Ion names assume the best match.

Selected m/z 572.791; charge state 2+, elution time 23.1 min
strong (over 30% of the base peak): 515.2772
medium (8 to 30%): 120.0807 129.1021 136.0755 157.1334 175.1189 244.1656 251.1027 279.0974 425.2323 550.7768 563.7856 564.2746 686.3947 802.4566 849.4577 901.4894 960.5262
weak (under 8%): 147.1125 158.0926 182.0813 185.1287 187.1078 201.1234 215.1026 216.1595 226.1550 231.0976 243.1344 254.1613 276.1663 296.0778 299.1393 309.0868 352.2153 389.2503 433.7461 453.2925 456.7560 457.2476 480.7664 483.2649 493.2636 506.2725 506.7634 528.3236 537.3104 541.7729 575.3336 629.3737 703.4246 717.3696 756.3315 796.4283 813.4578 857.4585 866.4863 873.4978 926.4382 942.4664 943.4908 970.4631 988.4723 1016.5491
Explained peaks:
* 175.1189 = y(1)
* 276.1663 = y(2)
* 389.2503 = y(3)
* 703.4246 = y(6)
* 352.2153 = y(6)++
* 866.4863 = y(7)
* 433.7461 = y(7)++
* 515.2772 = y(8)++
* 279.0974 = b(2)
* 756.3315 = b(6)
* 970.4631 = b(8)
* 158.0926 = y(1)-NH3
* 528.3236 = y(4)-NH3
* 629.3737 = y(5)-NH3
* 686.3947 = y(6)-NH3
* 849.4577 = y(7)-NH3
* 425.2323 = y(7)-NH3++
* 506.2725 = y(8)-H2O++
* 506.7634 = y(8)-NH3++
* 251.1027 = a(2)
* 942.4664 = a(8)
* 563.7856 = parent-H2O++
* 564.2746 = parent-NH3++
* 136.0755 = Y immonium
Shortlist:
1. DYYGTRLTR | secure, 99%
PTMs: none; Formula: C50H77N15O16; Calculated monoisotopic mass: 1143.5673 Da; Bonds covered: 6 of 8; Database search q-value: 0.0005; From protein: TM2 domain-containing protein 1 (TM2D1, Q9BX74); Protein positions: 184-192; Protein's organism: Homo sapiens; Observed mass: 1143.567 Da

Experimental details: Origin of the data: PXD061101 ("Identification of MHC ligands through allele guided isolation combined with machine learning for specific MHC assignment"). The sample originates from Homo sapiens. The sample: strain: LP-1; material: cell line MHC class I immunopeptides; extract: 35% acetonitrile C18 elution. A protease was not used on the sample before the peptides were measured. Mass spectrometer Q Exactive, fragmentation HCD.